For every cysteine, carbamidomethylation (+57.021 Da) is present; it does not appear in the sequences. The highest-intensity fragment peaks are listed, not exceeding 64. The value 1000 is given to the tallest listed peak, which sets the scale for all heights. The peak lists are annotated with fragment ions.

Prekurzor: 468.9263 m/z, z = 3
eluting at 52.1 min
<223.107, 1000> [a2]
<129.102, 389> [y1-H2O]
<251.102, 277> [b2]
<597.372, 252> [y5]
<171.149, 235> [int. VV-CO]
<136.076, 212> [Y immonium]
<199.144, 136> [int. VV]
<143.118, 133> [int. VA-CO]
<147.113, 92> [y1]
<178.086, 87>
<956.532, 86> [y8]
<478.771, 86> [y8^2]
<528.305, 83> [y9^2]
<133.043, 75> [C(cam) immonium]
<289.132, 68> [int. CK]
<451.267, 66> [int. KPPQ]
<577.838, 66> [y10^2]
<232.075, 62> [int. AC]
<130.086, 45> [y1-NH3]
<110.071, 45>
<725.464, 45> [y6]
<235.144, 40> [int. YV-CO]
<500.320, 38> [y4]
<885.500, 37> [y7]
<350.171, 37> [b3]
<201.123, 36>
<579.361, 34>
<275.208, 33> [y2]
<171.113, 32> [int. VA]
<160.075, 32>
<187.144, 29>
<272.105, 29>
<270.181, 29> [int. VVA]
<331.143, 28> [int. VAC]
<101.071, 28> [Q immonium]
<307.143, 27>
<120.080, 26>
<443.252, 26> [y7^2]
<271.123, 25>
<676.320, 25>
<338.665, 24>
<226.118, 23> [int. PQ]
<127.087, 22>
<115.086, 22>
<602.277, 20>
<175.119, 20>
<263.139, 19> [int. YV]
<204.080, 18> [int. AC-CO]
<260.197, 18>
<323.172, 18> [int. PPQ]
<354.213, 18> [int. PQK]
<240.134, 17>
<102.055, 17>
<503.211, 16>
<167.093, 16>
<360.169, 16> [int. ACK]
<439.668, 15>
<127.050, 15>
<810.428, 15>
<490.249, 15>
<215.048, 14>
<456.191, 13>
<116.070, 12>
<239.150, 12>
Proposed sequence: SYVVACKPPQKK
Estimated confidence: 0.99
Chemical formula: C63H105N17O17S
Matched intensity: 85%
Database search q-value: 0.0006
Species: Homo sapiens
Observed mass: 1403.757 Da
Order not fixed by the main ion series: S1-Y2, P9-Q10

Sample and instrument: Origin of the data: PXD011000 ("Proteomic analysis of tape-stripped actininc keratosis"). The sample was obtained from Homo sapiens. Sample details: material: skin stratum corneum (tape strip); clinical group: normal skin. Proteins were cut into peptides with trypsin. Acquisition details: instrument Q Exactive, fragmentation HCD.